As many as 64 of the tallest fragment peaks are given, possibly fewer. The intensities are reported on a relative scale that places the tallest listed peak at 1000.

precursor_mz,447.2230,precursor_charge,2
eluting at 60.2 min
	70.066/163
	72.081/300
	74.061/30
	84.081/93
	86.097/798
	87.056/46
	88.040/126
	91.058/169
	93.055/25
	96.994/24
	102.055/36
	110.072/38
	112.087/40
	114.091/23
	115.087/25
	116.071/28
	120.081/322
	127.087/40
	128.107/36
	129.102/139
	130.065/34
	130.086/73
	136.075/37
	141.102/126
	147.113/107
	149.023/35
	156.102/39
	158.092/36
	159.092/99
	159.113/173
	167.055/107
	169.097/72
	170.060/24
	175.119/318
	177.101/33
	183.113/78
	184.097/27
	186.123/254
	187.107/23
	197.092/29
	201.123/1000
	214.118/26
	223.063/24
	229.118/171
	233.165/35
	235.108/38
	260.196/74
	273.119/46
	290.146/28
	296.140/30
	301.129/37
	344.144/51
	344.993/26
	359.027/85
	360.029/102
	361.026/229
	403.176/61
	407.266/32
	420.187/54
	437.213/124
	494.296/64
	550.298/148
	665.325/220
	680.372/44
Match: DLDIFDR - firm
Molecular formula: C39H60N10O14
Calculated monoisotopic mass: 892.4290 Da
Bond coverage: 5 of 6
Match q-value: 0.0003
Protein: Malectin (MLEC, Q14165)
Taxon: Homo sapiens
Neutral mass: 892.431 Da
Order not shown by the fragments: D1-L2
Annotation: 201.123 a2, 86.097 L/I immonium, 120.081 F immonium, 175.119 y1, 665.325 y5, 229.118 b2, 550.298 y4, 88.040 a1, 437.213 y3, 420.187 y3-17, 344.144 b3, 273.119 y2-17, 112.087 R-17 immonium, 158.092 y1-17, 290.146 y2

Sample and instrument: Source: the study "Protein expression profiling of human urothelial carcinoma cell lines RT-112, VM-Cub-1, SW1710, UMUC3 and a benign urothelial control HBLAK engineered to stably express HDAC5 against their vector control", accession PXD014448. Taxonomy: Homo sapiens. Sample details: strain: HBLAK; material: cultured cells; genotype: empty vector control; health: benign urothelial; medium: CnT-Prime epithelial culture medium. Proteins were digested with trypsin. These are HCD spectra acquired on Q Exactive.